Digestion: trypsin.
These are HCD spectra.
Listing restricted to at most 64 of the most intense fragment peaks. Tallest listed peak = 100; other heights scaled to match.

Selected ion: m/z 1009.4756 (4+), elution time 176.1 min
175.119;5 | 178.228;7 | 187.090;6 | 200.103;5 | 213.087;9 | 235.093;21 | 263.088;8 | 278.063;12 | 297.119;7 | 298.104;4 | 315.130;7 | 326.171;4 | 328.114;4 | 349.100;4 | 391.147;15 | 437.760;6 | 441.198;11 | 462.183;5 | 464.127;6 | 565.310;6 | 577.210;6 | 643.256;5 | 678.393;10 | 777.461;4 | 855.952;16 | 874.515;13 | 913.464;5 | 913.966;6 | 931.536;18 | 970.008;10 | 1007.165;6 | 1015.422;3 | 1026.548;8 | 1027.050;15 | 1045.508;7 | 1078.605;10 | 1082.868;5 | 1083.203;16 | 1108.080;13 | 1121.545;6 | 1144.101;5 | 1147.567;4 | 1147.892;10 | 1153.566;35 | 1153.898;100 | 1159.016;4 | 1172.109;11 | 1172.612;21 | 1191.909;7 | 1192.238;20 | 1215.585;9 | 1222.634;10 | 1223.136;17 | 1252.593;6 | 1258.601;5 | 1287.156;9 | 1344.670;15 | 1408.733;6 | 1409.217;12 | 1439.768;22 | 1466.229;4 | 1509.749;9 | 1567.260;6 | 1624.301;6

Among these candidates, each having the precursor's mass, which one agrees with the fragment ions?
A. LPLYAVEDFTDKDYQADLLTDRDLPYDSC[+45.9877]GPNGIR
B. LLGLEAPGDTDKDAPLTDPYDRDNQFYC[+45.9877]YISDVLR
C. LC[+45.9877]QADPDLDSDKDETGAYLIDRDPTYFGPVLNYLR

The answer is C, LC[+45.9877]QADPDLDSDKDETGAYLIDRDPTYFGPVLNYLR. How many b and y ions match? 1 for A, 1 for B and 29 for C.

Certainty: 99%
Assignments: 1153.898 is y30^3 13C | 1153.566 is y30^3 | 1439.768 is y12 | 235.093 is a2 | 1172.612 is y20^2 13C | 1192.238 is y31^3 13C | 931.536 is y8 | 1223.136 is y21^2 13C | 1083.203 is y28^3 13C | 855.952 is y14^2 | 1344.670 is y23^2 | 1027.050 is y17^2 13C | 391.147 is b3 | 1108.080 is y18^2 | 874.515 is y7 | 278.063 is int(C[+45.9877]Q) | 1172.109 is y20^2 | 441.198 is int(DPDL) | 1222.634 is y21^2 | 970.008 is y16^2 | 678.393 is y5 | 1078.605 is y9 | 1287.156 is y22^2 | 1215.585 is y32^3 | 213.087 is int(DP) | 1509.749 is y26^2 | 263.088 is b2 | 1026.548 is y17^2 | 315.130 is int(QAD) | 1191.909 is y31^3 | 577.210 is b5 | 464.127 is int(C[+45.9877]QAD) | 565.310 is y4 | 437.760 is y7^2 | 913.966 is y15^2 13C | 1567.260 is y27^2 | 1082.868 is y28^3 | 643.256 is int(PDLDSD) | 175.119 is y1 | 200.103 is int(QA) | 462.183 is b4 | 913.464 is y15^2 | 1466.229 is y25^2 | 328.114 is int(DPD) | 777.461 is y6 | 349.100 is int(C[+45.9877]QA) | 326.171 is int(PDL)